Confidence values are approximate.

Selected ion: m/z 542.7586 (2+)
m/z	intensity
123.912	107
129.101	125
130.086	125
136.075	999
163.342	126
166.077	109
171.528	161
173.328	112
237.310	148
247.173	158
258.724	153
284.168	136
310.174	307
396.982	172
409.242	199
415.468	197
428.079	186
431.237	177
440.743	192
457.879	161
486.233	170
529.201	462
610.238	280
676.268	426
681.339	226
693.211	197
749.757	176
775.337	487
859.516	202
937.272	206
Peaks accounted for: 136.075 = Y immonium, 775.337 = b6, 529.201 = b4, 676.268 = b5, 310.174 = y2, 409.242 = y3, 486.233 = y7^2, 130.086 = y1-NH3, 129.101 = y1-H2O
Leading candidate: (+42.01)-ADYHFVYK - 0.99
Modified residues: acetylation on the N-terminus | Error: +0.1 ppm | Bonds covered: 4 of 7 | Residues whose order the peaks leave open: D2-H4, Y7-K8

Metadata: Material from Arabidopsis thaliana was analysed. Conditions of this sample: strain: Col-0; extract: anti-YFP co-immunoprecipitate. Enzyme used for proteolysis: trypsin. These spectra were measured on Q Exactive. Processing: isotope clusters collapsed and converted to charge 1; other peaks left as measured.